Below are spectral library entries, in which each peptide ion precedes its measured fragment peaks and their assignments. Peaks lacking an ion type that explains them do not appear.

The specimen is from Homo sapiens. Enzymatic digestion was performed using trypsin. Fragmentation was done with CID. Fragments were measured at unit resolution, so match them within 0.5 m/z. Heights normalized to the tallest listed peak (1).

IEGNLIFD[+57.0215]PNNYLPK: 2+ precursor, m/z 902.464
- 414.39 | 0.06 [b4]
- 510.37 | 0.09 [b5-NH3]
- 527.46 | 0.09 [b5]
- 623.47 | 0.12 [b6-NH3]
- 630.57 | 0.12 [y10-H2O++]
- 640.52 | 0.09 [b6]
- 770.63 | 0.09 [b7-NH3]
- 781.69 | 0.05 [y13++]
- 787.75 | 0.05 [b7]
- 845.65 | 0.40 [y7]
- 846.64 | 0.11 [y7 isotope]
- 893.77 | 0.05 [precursor-H2O++]
- 942.70 | 0.10 [b8-NH3]
- 959.67 | 0.05 [b8]
- 1017.71 | 0.45 [y8]
- 1018.69 | 0.18 [y8 isotope]
- 1164.75 | 1.00 [y9]
- 1165.73 | 0.40 [y9 isotope]
- 1277.92 | 0.34 [y10]
- 1278.82 | 0.17 [y10 isotope]
- 1390.97 | 0.07 [y11]
- 1447.97 | 0.05 [b12]
- 1543.04 | 0.04 [b13-H2O]
- 1544.06 | 0.08 [y13-H2O or b13-NH3]
- 1560.97 | 0.14 [b13]
Probability: 90%